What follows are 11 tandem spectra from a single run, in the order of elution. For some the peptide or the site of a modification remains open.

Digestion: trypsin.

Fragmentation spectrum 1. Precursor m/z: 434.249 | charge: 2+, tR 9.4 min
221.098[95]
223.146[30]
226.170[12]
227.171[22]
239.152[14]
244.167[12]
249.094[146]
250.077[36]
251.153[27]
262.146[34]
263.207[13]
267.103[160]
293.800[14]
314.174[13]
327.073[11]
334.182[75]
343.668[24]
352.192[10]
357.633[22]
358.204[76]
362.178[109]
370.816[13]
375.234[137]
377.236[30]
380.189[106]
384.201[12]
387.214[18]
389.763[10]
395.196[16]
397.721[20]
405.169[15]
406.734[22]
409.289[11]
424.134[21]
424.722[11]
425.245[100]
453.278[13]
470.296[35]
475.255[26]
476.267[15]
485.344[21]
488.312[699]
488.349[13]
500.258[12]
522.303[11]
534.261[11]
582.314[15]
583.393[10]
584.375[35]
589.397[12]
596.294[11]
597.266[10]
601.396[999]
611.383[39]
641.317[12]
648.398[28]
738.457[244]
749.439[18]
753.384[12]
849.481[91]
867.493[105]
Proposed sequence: EHILLSR
Confidence: very likely
Residues the ladder does not order: S6-R7
Annotation:
262.146 y2 +SR
375.234 y3 +L
488.312 y4 +L
601.396 y5 +I
738.457 y6 +H
267.103 b2 +EH
380.189 b3 +I
358.204 y3-17
470.296 y4-18
583.393 y5-18
584.375 y5-17
249.094 b2-18
362.178 b3-18
475.255 b4-18
352.192 a3
425.245 parent-18^2+
867.493 parent

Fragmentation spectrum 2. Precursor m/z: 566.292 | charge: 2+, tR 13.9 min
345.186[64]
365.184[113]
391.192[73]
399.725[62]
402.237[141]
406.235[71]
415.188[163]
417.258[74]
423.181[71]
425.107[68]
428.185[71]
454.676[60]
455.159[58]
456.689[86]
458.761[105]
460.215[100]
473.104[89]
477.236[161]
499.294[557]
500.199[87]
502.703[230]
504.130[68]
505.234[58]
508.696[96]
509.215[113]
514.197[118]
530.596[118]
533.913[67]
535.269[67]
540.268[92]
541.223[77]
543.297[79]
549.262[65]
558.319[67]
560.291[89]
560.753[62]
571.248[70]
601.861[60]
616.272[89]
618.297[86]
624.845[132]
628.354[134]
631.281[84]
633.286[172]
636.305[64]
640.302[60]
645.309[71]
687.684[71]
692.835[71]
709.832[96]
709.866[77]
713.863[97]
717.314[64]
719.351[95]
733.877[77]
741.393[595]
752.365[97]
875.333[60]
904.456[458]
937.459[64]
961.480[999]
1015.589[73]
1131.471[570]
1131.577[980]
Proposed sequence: no confident match

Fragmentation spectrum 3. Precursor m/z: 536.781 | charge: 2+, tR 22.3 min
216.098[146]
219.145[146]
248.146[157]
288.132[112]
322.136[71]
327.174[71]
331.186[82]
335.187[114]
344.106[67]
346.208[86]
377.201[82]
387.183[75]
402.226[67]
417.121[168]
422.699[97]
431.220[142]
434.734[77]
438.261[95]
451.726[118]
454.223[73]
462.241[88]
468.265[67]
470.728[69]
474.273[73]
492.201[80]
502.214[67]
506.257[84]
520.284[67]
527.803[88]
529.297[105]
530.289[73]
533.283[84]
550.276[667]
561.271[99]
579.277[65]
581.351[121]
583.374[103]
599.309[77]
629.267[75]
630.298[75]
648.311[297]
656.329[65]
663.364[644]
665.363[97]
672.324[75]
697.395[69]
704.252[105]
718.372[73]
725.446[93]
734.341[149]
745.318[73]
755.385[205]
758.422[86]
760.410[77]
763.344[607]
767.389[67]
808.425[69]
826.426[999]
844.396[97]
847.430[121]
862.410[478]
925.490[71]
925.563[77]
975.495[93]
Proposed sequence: FVYLTNSTK
Confidence: very likely
Residues the ladder does not order: T5-N6, S7-K9
Annotation:
335.187 y3 +STK
550.276 y5 +TN
663.364 y6 +L
826.426 y7 +Y
925.490 y8 +V
431.220 y4-18
808.425 y7-18
219.145 a2

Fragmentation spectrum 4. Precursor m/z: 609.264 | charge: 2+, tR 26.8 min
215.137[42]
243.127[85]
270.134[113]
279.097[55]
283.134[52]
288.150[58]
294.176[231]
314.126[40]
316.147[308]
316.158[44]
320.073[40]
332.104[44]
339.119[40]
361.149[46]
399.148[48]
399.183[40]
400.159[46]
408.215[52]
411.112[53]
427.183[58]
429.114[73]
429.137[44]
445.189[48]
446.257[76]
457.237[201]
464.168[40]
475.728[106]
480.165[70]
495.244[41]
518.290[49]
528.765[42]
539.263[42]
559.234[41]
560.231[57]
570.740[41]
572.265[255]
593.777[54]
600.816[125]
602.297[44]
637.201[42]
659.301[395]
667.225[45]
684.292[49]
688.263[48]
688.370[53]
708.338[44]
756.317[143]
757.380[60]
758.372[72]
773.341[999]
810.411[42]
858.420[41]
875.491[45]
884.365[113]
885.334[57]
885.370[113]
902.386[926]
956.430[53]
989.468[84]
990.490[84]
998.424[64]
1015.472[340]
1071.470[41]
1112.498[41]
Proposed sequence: no confident match

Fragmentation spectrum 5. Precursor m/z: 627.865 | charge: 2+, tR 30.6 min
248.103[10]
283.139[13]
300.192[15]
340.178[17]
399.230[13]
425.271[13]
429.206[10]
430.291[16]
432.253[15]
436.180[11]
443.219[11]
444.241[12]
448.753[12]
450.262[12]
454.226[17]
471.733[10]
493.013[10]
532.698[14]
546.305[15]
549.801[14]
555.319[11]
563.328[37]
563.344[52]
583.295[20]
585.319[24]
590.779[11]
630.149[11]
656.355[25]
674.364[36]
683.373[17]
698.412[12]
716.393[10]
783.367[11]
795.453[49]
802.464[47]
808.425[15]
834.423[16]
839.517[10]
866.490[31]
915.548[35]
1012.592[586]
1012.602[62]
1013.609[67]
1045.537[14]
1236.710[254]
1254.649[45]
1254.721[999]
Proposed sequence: ELPIKEDVIAK
Confidence: very likely
Residues the ladder does not order: E6-K11
Annotation:
674.364 y6
802.464 y7 +K
915.548 y8 +I
1012.602 y9 +P
563.344 y10^2+ +L
656.355 y6-18
546.305 b10-17^2+
1254.721 parent
1013.609 y9 isotope

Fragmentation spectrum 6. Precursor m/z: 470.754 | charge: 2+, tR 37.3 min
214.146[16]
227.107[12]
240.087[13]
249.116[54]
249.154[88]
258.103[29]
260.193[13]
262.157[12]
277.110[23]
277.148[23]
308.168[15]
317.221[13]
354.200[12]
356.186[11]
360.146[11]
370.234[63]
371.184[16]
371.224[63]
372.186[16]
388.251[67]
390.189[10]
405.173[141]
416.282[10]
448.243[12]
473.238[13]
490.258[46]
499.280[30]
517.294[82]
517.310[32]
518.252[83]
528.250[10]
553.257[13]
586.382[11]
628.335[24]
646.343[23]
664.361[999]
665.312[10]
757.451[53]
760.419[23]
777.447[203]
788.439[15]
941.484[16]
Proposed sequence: YIFEQLK
Confidence: very likely
Residues the ladder does not order: L6-K7
Annotation:
260.193 y2 +LK
388.251 y3 +Q
517.294 y4 +E
664.361 y5 +F
777.447 y6 +I
277.148 b2 +YI
553.257 b4 +FE
371.224 y3-17
499.280 y4-18
646.343 y5-18
760.419 y6-17
249.154 a2
405.173 int(FEQ)
518.252 int(IFEQ)

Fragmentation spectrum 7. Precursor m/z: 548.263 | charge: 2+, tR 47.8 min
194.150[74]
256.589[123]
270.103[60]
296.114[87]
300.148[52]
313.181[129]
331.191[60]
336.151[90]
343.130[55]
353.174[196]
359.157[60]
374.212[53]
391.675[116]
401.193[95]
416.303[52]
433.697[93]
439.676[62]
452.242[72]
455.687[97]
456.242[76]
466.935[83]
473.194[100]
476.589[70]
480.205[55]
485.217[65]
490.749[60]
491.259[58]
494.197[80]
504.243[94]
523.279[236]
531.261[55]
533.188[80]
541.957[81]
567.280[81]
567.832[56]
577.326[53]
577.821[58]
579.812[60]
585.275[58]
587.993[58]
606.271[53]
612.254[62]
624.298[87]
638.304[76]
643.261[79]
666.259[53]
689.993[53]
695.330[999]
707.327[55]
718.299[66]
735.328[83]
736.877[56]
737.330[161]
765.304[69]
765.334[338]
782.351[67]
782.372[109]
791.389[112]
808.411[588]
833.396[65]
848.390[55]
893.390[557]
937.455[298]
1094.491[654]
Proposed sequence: unassigned

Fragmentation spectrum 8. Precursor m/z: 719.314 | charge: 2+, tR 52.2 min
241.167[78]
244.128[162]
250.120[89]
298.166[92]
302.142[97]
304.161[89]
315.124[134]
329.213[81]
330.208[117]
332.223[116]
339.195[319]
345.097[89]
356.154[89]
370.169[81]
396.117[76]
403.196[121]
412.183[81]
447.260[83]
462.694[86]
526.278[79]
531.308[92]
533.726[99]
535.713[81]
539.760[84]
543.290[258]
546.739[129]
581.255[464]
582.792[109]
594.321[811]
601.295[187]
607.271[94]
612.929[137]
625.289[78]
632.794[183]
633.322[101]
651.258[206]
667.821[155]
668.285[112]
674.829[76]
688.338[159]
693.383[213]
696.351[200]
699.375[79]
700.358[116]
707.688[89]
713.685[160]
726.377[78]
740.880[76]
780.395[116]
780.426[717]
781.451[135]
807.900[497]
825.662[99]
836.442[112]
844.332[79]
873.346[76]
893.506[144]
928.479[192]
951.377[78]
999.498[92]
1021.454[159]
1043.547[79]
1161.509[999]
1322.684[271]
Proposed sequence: EFPINWC[Carbamidomethyl]PSC[Carbamidomethyl]K
Confidence: toss-up
Annotation:
651.258 y5
951.377 y7 +NW
1161.509 y9 +PI
581.255 y9^2+
601.295 b5
356.154 b3-18
Probable second peptide in the scan: AATIWYEKDADLSVFDGKK (3+), giving b3 244.128, b5 543.290, y5 594.321, y7 780.426, y8 893.506, y12 1322.684

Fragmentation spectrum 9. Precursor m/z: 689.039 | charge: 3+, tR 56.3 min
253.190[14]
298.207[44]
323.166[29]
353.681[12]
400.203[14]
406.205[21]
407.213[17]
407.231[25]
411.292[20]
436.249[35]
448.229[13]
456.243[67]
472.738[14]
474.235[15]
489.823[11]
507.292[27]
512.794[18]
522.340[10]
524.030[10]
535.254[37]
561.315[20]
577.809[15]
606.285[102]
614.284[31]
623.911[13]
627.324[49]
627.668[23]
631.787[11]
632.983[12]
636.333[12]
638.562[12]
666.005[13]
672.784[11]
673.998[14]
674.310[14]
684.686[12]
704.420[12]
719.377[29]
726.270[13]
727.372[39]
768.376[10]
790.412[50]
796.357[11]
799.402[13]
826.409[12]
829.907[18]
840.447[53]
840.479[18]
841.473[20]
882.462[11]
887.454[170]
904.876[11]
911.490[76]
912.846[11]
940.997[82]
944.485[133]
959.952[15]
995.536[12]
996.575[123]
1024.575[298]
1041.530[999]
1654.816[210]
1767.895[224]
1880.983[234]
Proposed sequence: unidentified

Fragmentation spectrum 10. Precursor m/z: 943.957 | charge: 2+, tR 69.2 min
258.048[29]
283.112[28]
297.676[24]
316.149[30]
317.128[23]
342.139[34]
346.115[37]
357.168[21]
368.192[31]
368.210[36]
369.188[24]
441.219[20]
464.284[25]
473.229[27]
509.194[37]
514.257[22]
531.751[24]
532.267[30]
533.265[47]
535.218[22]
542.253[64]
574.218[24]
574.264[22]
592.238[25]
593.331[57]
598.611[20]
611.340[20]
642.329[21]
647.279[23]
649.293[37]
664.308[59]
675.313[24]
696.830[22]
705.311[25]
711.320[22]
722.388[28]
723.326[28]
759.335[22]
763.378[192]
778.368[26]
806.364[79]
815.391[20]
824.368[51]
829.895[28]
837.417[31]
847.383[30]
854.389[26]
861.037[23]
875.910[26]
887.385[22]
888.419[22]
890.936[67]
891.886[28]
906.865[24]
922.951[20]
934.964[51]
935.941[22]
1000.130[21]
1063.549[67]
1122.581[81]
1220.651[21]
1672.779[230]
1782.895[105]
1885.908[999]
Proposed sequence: no peptide assigned

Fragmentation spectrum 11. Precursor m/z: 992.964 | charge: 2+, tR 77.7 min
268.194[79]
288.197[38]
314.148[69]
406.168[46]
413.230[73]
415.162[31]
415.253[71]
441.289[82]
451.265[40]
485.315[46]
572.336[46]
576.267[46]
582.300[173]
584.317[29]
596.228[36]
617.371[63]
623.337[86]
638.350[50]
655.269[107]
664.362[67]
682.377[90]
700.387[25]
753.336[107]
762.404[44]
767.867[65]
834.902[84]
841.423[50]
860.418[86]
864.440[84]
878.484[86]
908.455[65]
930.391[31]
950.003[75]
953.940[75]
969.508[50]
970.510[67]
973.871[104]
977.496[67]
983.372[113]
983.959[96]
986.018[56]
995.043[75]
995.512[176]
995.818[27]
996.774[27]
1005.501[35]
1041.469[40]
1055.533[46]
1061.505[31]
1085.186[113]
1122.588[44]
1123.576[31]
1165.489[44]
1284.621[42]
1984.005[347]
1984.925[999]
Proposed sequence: unknown